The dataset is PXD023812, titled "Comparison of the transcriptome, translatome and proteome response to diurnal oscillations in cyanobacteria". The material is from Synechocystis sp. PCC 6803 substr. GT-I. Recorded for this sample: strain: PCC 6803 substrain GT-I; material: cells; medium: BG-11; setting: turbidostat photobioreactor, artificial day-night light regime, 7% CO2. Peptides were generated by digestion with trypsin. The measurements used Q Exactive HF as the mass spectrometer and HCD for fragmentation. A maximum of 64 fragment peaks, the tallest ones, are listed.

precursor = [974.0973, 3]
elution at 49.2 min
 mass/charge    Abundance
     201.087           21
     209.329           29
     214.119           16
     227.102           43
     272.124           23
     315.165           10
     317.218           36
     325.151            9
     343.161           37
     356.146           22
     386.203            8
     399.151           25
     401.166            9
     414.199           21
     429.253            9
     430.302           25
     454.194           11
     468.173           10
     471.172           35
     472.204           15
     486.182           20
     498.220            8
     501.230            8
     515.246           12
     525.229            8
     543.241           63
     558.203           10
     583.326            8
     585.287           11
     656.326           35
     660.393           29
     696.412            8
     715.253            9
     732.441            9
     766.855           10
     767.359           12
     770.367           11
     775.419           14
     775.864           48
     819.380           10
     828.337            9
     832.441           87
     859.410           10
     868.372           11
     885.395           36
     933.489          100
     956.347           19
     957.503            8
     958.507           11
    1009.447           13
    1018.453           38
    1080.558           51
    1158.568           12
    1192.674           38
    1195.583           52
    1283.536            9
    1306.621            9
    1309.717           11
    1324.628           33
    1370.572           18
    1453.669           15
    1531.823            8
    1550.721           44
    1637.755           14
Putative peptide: AAAEAEINDPEGDSPEEDFTGDTELGLK
Match confidence: very high
Modifications: none; Chemical formula: C122H186N30O53; Calculated mass: 2919.2782 Da; Precursor mass error: -2.8 ppm; Protein: Sll0602 protein (sll0602, Q55726); Protein positions: 535-562; Neutral mass: 2919.270 Da
Assigned peaks: internal AE (201.09), b3 (214.12), internal PE (227.10), internal AAE (272.12), a4 (315.17), y3 (317.22), b4-H2O (325.15), b4 (343.16), internal PEE (356.15), a5 (386.20), internal DPEG (399.15), internal AEAE (401.17), b5 (414.20), y4 (430.30), internal PEED (471.17), internal EIND (472.20), internal PEGDS (486.18), a6 (515.25), b6-H2O (525.23), b6 (543.24), b7 (656.33), y6 (660.39), y14-H2O(2+) (766.86), y14-NH3(2+) (767.36), b8 (770.37), y7 (775.42), y14(2+) (775.86), y15(2+) (819.38), y8 (832.44), b9-NH3 (868.37), b9 (885.40), y9 (933.49), y19-H2O(2+) (1009.45), y19(2+) (1018.45), y10 (1080.56), y11 (1195.58), b13 (1283.54), y12-H2O (1306.62), y12 (1324.63), b14 (1370.57), y13 (1453.67), y14 (1550.72), y15 (1637.76)